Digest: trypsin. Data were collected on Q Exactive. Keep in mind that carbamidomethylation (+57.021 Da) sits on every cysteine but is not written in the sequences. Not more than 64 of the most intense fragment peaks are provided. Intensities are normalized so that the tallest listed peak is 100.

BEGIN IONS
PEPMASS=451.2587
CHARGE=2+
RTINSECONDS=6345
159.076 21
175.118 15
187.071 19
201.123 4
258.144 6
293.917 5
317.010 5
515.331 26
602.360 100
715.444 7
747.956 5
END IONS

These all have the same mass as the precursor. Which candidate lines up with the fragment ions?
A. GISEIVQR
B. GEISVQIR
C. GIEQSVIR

The answer is B, GEISVQIR. Matched b and y ions: 3 for A, 5 for B and 2 for C.

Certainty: high
Peak annotations: {"602.360": "y5", "515.331": "y4", "159.076": "a2", "187.071": "b2", "175.118": "y1", "715.444": "y6", "201.123": "internal IS"}